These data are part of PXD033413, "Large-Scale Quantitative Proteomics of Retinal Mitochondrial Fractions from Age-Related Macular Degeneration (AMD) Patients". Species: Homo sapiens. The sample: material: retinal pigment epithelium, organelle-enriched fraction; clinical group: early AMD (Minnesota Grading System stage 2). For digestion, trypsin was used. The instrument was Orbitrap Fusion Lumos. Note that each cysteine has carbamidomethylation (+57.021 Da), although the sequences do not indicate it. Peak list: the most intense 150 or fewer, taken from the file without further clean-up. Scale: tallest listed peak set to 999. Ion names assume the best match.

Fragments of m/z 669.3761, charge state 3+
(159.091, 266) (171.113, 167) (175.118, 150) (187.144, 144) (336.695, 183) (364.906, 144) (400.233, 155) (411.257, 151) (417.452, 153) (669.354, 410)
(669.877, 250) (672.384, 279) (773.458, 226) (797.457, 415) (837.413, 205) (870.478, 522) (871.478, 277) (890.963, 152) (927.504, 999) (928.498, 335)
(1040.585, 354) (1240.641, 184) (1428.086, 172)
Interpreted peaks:
175.118: y1
672.384: y5
336.695: y5^2+
870.478: y7
927.504: y8
1040.585: y9
171.113: b2
159.091: immonium W
871.478: y7 isotope
Sequences that fit:
1. GLVNNAGVAGIIGPTPWLTR	probable
PTMs: none; Chemical formula: C91H148N26O25; Calculated mass: 2005.1109 Da; Precursor error: -2.2 ppm; Intensity explained: 51%; Protein match: Retinol dehydrogenase 5 (RDH5, Q92781); Location: 107-126; Species: Homo sapiens; Measured neutral mass: 2005.106 Da